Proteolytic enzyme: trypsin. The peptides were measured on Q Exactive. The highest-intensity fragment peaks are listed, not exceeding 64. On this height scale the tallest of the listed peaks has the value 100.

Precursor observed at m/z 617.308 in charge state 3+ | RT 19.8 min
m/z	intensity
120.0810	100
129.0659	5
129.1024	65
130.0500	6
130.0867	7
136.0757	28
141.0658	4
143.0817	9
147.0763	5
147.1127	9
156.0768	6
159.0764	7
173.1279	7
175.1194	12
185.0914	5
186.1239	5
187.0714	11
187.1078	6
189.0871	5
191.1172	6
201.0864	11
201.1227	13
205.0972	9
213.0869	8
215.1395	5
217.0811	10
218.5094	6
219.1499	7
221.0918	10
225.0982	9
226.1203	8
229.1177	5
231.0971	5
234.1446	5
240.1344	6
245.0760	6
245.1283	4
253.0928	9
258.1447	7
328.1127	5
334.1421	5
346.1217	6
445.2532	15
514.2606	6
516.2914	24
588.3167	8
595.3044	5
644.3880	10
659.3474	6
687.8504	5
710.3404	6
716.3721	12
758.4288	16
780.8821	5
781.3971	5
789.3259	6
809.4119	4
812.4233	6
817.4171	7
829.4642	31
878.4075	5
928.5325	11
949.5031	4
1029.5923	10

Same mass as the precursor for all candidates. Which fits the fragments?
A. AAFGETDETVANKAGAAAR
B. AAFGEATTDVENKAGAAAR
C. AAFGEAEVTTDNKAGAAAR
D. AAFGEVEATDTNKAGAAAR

Candidate A: AAFGETDETVANKAGAAAR. In terms of matched b and y ions, the counts are 11 for A, 8 for B, 8 for C and 8 for D.

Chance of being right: 99%
Fragment assignments:
120.0810 Imm-F
143.0817 b_2
175.1194 y_1
334.1421 internal-FGE
445.2532 y_5
516.2914 y_6
644.3880 y_7
687.8504 y_14++
758.4288 y_8
780.8821 y_16++
829.4642 y_9
928.5325 y_10
1029.5923 y_11